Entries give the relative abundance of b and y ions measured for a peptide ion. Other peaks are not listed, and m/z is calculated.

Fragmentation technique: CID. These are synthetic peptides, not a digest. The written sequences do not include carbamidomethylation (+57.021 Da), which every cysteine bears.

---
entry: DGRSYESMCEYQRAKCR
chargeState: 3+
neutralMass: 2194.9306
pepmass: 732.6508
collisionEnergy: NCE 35
mz: [208.60, 232.13, 267.64, 290.13, 329.16, 335.15, 345.70, 398.17, 409.72, 416.19, 463.24, 463.69, 491.26, 534.28, 543.70, 555.78, 579.25, 608.22, 635.79, 690.38, 701.31, 708.29, 744.83, 795.33, 809.35, 818.44, 831.84, 867.35, 890.88, 926.37, 931.40, 934.40, 981.50, 1011.42, 1012.45, 1086.40, 1110.55, 1215.44, 1270.58, 1378.50, 1401.62, 1488.65, 1506.56, 1662.66, 1733.70]
h: [1, 1, 1, 2, 6, 4, 2, 1, 1, 2, 5, 5, 47, 16, 1, 5, 4, 2, 11, 6, 16, 21, 64, 9, 31, 6, 14, 5, 39, 23, 21, 100, 2, 13, 4, 3, 1, 16, 1, 2, 1, 1, 1, 1, 1]
annotation: ["b4++", "y3++", "y4++", "b5++", "b3", "y2", "y5++", "b7++", "y6++", "b4", "y3", "b8++", "y7++", "y4", "b9++", "y8++", "b5", "b10++", "y9++", "y5", "y10++", "b6", "y11++", "b7", "y12++", "y6", "b13++", "b14++", "y13++", "b8", "b15++", "y14++", "y7", "b16++", "y15++", "b9", "y8", "b10", "y9", "b11", "y10", "y11", "b12", "b13", "b14"]

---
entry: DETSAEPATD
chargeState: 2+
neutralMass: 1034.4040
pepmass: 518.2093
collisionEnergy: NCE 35
mz: [235.09, 245.08, 306.13, 346.12, 403.18, 433.16, 504.19, 532.22, 603.26, 633.24, 690.29, 730.29, 791.34, 801.33, 902.37, 920.38]
h: [12, 60, 3, 22, 100, 31, 57, 21, 28, 92, 22, 33, 80, 8, 13, 14]
annotation: ["y2", "b2", "y3", "b3", "y4", "b4", "b5", "y5", "y6", "b6", "y7", "b7", "y8", "b8", "b9", "y9"]

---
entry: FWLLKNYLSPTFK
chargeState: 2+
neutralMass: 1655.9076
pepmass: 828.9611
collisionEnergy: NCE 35
mz: [294.18, 334.15, 395.23, 428.23, 447.24, 483.27, 485.26, 492.28, 549.30, 560.32, 579.31, 583.32, 605.85, 631.85, 662.39, 682.37, 688.42, 692.40, 755.43, 755.91, 802.46, 855.46, 965.52, 969.50, 1078.61, 1097.60, 1165.64, 1210.68, 1262.69, 1323.77, 1363.74, 1509.85, 1510.81]
h: [6, 43, 4, 1, 43, 1, 1, 37, 8, 14, 41, 1, 12, 1, 36, 2, 4, 18, 15, 15, 9, 24, 10, 100, 27, 69, 31, 47, 2, 24, 4, 1, 4]
annotation: ["y2", "b2", "y3", "y7++", "b3", "b7++", "y8++", "y4", "y9++", "b4", "y5", "b9++", "y10++", "b10++", "y11++", "b11++", "b5", "y6", "y12++", "b12++", "b6", "y7", "b7", "y8", "b8", "y9", "b9", "y10", "b10", "y11", "b11", "y12", "b12"]

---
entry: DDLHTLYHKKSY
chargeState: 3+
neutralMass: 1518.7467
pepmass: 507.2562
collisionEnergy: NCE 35
mz: [182.08, 199.11, 231.06, 241.11, 263.16, 269.11, 331.68, 344.15, 348.17, 397.21, 413.22, 429.70, 481.20, 498.23, 520.28, 525.30, 562.28, 582.25, 588.81, 626.33, 645.35, 662.36, 669.84, 695.34, 702.87, 825.43, 858.40, 938.51, 995.46, 1039.56, 1123.55]
h: [8, 1, 16, 1, 1, 9, 24, 4, 1, 12, 14, 1, 33, 16, 83, 29, 12, 7, 100, 36, 54, 23, 36, 9, 6, 9, 10, 3, 2, 3, 3]
annotation: ["y1", "y3++", "b2", "b4++", "y4++", "y2", "y5++", "b3", "b6++", "y3", "y6++", "b7++", "b4", "b8++", "y8++", "y4", "b9++", "b5", "y9++", "b10++", "y10++", "y5", "b11++", "b6", "y11++", "y6", "b7", "y7", "b8", "y8", "b9"]

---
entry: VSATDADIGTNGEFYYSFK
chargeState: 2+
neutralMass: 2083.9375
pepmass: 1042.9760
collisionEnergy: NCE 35
mz: [294.18, 359.19, 381.21, 474.22, 544.28, 545.26, 628.29, 660.28, 707.34, 713.34, 770.85, 773.37, 806.37, 830.39, 854.41, 863.88, 914.41, 931.44, 949.93, 983.45, 993.44, 1040.47, 1045.48, 1102.50, 1154.52, 1231.54, 1255.56, 1312.58, 1378.61, 1425.67, 1540.70, 1541.68, 1611.73, 1704.74, 1726.76, 1791.77, 1827.81, 1898.84, 1938.84]
h: [1, 1, 9, 5, 15, 7, 1, 9, 14, 2, 1, 17, 1, 4, 17, 1, 7, 4, 7, 4, 1, 1, 1, 1, 19, 5, 17, 100, 3, 23, 16, 15, 10, 6, 4, 2, 1, 1, 1]
annotation: ["y2", "b4", "y3", "b5", "y4", "b6", "y10++", "b7", "y5", "y12++", "y13++", "b8", "y14++", "b9", "y6", "y15++", "y16++", "b10", "y17++", "y7", "y18++", "y8", "b11", "b12", "y9", "b13", "y10", "y11", "b14", "y12", "y13", "b15", "y14", "b16", "y15", "b17", "y16", "y17", "b18"]

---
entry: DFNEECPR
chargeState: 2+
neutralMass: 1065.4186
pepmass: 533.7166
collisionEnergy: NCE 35
mz: [175.12, 263.10, 272.17, 281.13, 345.65, 377.15, 402.67, 432.20, 476.20, 506.19, 561.24, 635.23, 690.29, 795.26, 804.33, 892.31]
h: [7, 32, 44, 1, 1, 11, 44, 61, 8, 36, 81, 22, 46, 20, 100, 1]
annotation: ["y1", "b2", "y2", "y4++", "y5++", "b3", "y6++", "y3", "y7++", "b4", "y4", "b5", "y5", "b6", "y6", "b7"]